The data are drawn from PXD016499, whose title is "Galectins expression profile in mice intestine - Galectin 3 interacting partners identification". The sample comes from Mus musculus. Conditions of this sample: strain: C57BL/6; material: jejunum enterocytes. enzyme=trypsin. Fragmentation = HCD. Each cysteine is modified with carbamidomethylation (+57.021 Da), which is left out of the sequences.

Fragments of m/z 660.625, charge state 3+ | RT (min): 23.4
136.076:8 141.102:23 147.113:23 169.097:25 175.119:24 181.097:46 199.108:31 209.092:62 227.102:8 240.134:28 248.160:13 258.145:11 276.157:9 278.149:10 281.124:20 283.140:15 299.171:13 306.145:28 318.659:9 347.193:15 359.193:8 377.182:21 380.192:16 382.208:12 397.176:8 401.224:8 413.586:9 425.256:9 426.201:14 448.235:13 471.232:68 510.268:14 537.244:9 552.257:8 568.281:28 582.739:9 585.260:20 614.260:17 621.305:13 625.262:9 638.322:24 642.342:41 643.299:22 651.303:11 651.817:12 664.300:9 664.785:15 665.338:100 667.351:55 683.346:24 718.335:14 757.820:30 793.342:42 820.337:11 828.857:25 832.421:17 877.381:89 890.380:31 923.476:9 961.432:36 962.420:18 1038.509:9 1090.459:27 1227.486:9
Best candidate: EPPAAADTHEAGDQNEAEK (99%)
Molecular formula: C80H122N24O35 | Matched intensity: 42% | Peptide ends: one end was not made by the enzyme | Order taken from the database: E1-P2, A6-D7, H9-E10, G12-D13, Q14-E16
Assignments:
147.113 y1
199.108 a2
209.092 b2-H2O
227.102 b2
240.134 int. PAA
258.145 y2-H2O
276.157 y2
306.145 b3-H2O
347.193 y3
377.182 b4-H2O
585.260 y17+++
614.260 y11++
664.785 y12++
718.335 y6
757.820 y14++
793.342 y15++
820.337 y16-NH3++
828.857 y16++
877.381 y17++
890.380 y8
961.432 y9
1090.459 b11